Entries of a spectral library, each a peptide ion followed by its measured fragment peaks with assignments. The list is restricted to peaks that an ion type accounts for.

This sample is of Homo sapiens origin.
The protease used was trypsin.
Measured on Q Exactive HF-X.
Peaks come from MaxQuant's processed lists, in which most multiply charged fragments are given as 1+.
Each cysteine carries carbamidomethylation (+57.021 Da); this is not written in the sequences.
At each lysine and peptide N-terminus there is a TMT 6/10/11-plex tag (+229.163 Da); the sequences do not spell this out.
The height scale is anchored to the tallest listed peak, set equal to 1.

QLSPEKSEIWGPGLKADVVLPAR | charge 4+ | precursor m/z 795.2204
[159.092,0.041] "immonium W"
[169.098,0.032] "int(PA)"
[175.119,0.228] "y1"
[229.130,0.028] "y2-NH3"
[230.171,0.405] "cleaved tag"
[326.183,0.102] "y3-NH3"
[330.235,0.063] "a1"
[343.210,0.107] "y3"
[358.230,0.183] "b1"
[456.294,0.036] "y4"
[471.314,0.084] "b2"
[555.363,0.029] "y5"
[558.347,0.102] "b3"
[654.432,0.188] "y6"
[769.460,0.032] "y7"
[784.441,0.033] "b5"
[811.492,0.028] "int(PGLKAD)"
[840.496,0.050] "y8"
[1141.702,0.042] "b6"
[1197.756,0.040] "y9"
[1329.781,0.068] "a8"
[1357.777,0.244] "b8"
[1442.866,0.037] "a9"
[1464.915,0.118] "y12"
[1470.862,0.135] "b9"
[1521.937,0.151] "y13"
[1656.941,0.054] "b10"
[1708.014,0.101] "y14"
[1713.963,0.070] "b11"
[1821.102,0.044] "y15"
[2338.385,0.034] "b15"
[2394.436,0.037] "y18"
[2524.448,0.234] "b17"
[2620.535,0.085] "y20"
[2623.517,0.096] "b18"
[2707.564,0.078] "y21"
[2722.585,0.106] "b19"
[2820.650,0.059] "y22"
[2835.668,0.053] "b20"
[3177.874,1.000] "parent"
How sure: 99%